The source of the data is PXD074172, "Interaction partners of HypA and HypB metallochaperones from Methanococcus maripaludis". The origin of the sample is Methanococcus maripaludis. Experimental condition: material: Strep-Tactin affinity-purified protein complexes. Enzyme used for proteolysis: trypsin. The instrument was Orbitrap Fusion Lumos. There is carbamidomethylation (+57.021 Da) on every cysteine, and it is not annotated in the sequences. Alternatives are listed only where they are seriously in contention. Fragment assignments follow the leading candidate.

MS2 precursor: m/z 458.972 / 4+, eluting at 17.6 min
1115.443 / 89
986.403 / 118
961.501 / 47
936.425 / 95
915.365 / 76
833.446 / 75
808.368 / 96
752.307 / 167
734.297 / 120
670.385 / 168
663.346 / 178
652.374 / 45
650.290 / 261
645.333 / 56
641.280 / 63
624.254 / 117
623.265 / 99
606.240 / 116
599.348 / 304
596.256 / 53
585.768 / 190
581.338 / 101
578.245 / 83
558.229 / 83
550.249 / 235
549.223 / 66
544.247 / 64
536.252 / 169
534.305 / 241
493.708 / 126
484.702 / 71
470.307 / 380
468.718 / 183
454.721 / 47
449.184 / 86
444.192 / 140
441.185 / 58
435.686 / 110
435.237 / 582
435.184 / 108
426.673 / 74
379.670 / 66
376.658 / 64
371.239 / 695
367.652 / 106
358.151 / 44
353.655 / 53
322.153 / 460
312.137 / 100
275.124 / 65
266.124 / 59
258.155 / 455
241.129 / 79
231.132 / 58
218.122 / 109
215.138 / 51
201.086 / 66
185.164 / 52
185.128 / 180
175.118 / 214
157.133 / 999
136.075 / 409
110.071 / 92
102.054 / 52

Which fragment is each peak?
175.12 is y1 | 322.15 is y2 | 435.24 is y3 | 218.12 is y3²⁺ | 534.31 is y4 | 663.35 is y5 | 185.13 is b2 | 808.37 is b7 | 936.43 is b8 | 468.72 is b8²⁺ | 550.25 is b9²⁺ | 585.77 is b10²⁺ | 650.29 is b11²⁺ | 258.16 is y2-CH4SO | 371.24 is y3-CH4SO | 470.31 is y4-CH4SO | 599.35 is y5-CH4SO | 645.33 is y5-H2O | 670.39 is y6-CH4SO | 833.45 is y7-CH4SO | 961.50 is y8-CH4SO | 641.28 is b11-H2O²⁺ | 157.13 is a2 | 454.72 is precursor-NH3⁴⁺ | 201.09 is int(AE) | 266.12 is int(HQ) | 275.12 is int(HH) | 358.15 is int(GYH) | 102.05 is E immonium | 110.07 is H immonium | 136.08 is Y immonium

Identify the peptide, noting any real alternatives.
AIEGYHHQYAEVIM[Oxidation]R [99%]

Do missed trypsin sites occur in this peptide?
Missed cleavages: none.